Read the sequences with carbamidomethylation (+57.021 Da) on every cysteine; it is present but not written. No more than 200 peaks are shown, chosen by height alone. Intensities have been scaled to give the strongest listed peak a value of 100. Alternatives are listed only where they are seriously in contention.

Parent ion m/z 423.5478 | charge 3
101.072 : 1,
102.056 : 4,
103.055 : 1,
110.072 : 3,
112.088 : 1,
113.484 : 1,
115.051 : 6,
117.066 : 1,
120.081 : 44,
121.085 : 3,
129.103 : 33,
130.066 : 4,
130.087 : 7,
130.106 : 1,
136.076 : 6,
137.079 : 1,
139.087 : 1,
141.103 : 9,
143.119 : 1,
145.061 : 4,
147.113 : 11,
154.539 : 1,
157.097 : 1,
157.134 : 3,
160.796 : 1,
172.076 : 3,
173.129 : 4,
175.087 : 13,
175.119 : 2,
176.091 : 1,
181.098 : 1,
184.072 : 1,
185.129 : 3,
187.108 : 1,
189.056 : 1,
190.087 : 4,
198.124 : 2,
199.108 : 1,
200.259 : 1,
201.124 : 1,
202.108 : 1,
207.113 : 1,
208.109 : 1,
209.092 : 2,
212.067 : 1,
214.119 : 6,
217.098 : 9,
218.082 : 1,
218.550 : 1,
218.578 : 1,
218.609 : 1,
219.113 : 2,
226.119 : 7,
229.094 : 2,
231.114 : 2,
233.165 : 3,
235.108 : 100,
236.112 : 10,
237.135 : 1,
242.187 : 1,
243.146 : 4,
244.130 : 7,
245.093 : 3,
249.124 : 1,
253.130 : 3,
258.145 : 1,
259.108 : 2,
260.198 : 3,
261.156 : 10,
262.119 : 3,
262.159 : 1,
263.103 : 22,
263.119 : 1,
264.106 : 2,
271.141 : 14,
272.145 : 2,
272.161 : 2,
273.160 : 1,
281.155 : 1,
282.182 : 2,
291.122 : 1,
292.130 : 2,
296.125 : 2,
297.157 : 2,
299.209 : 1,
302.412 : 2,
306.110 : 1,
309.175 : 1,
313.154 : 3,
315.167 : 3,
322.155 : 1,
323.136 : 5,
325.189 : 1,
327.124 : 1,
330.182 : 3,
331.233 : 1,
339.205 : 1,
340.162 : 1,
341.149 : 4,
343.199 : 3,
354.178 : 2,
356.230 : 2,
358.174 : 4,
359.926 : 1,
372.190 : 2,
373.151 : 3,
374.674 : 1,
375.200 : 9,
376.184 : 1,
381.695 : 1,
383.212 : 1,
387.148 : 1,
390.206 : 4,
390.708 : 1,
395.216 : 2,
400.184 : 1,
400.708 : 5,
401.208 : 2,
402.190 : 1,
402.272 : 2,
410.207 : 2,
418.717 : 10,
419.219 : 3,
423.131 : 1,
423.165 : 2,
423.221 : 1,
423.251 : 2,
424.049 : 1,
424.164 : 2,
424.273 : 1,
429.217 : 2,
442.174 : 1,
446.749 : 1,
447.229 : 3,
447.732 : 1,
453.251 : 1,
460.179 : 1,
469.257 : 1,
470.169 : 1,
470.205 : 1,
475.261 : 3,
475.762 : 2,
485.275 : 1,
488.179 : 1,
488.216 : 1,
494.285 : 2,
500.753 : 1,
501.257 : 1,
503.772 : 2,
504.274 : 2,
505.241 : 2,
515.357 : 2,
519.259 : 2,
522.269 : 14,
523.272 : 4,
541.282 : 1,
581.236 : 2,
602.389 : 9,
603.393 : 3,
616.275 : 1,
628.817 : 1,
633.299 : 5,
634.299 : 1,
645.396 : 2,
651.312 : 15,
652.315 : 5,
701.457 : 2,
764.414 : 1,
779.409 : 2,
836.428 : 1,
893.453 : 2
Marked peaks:
Imm-E: 102.056
Imm-F: 120.081
Imm-F M+1: 121.085
y1-H2O: 129.103
y1-NH3: 130.087
y1-H2O M+1: 130.106
y1: 147.113
NN internal: 229.094
a2: 235.108
a2 M+1: 236.112
y2-H2O: 243.146
y2-NH3: 244.130
b2-H2O: 245.093
y2: 261.156
FN internal: 262.119
y2 M+1: 262.159
b2: 263.103
b2 M+1: 264.106
K(+114.04)E-H2O internal: 354.178
LK(+114.04) internal: 356.230
b3-H2O: 358.174
K(+114.04)E internal: 372.190
y3: 375.200
b3: 376.184
y6++: 447.229
y6++ M+1: 447.732
LK(+114.04)E internal: 485.275
y7++: 503.772
y7++ M+1: 504.274
y4-NH3: 505.241
K(+114.04)EF internal: 519.259
y4: 522.269
y4 M+1: 523.272
y5-H2O: 633.299
y5-H2O M+1: 634.299
y5: 651.312
y5 M+1: 652.315
y6: 893.453
What it could be: {"DFLK(+114.04)EFNNK": "very strong"}
Formula: C57H85N15O18
Mass error: +1.5 ppm
Explained intensity: 54%
Bonds covered: 7 of 8
Protein's organism: Homo sapiens
Residues whose order the peaks leave open: D1-F2

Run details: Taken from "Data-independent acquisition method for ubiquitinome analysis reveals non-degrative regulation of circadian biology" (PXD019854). This one is from Homo sapiens. Sample details: strain: U2OS; material: cells; treatment: MG132 (proteasome inhibitor); dose: 10 µM; time: 4 h; medium: DMEM with 10% fetal bovine serum; extract: diGly (K-ε-GG) antibody enrichment; fraction: pool P2. Protease for the digest: trypsin. MS/MS on Q Exactive, fragmentation by HCD.